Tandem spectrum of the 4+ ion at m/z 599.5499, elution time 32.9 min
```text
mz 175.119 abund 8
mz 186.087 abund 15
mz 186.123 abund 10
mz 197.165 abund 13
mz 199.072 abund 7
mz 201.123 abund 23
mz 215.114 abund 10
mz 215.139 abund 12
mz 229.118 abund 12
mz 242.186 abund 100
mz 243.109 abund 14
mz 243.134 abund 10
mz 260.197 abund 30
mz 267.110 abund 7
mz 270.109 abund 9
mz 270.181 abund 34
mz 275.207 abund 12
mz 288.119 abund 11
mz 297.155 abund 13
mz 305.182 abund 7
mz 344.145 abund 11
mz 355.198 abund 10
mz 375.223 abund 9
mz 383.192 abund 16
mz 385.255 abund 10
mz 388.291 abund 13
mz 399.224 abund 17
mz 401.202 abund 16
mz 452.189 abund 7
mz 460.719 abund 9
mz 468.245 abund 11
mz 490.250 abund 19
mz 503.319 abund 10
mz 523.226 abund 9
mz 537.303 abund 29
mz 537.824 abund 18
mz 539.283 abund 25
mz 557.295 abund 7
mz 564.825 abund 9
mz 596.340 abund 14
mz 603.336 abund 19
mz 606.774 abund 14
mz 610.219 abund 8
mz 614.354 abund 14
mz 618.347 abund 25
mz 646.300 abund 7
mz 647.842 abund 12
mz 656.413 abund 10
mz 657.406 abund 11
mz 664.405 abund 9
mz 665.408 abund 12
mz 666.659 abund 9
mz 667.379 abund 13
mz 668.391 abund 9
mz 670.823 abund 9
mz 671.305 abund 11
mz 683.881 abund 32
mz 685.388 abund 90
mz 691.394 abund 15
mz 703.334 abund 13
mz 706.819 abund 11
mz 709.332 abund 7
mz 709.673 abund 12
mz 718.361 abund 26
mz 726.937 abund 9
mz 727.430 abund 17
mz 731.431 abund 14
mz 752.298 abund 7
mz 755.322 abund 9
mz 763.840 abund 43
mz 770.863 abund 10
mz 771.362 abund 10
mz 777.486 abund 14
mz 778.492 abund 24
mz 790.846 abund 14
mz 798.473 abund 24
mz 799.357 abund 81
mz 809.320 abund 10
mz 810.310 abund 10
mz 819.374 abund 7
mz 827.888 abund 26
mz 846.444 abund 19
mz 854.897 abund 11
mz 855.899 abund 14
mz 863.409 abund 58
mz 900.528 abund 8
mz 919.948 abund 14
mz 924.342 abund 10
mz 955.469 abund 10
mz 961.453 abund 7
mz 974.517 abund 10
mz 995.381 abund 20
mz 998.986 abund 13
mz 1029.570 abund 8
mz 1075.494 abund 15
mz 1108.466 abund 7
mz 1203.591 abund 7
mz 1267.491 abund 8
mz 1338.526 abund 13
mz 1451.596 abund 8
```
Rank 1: (+57.02)-KVLESAIANAEHNDGADIDDLK (confidence 70%); alternatively K(+57.02)VLESAIANAEHNDGADIDDLK (confidence 15%)
Same sequence; the site is what is uncertain.
Peak assignments (first sequence):
- 186.123: b1
- 242.186: y2-18
- 260.197: y2
- 270.109: internal-ESA-18
- 288.119: internal-ESA
- 344.145: internal-DID
- 375.223: y3
- 401.202: internal-LESA
- 452.189: internal-NAEH
- 490.250: y4
- 596.340: b5-18
- 603.336: y5
- 606.774: y11^2+
- 614.354: b5
- 667.379: b6-18
- 671.305: y12^2+
- 685.388: b6
- 706.819: y13^2+
- 718.361: y6
- 755.322: y14-17^2+
- 763.840: y14^2+
- 790.846: y15-17^2+
- 798.473: b7
- 799.357: y15^2+
- 855.899: y16^2+
- 961.453: y9
- 1075.494: y10

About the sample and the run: Sample details: method: data-dependent acquisition. The digestion used trypsin. Fragment ions were generated by HCD.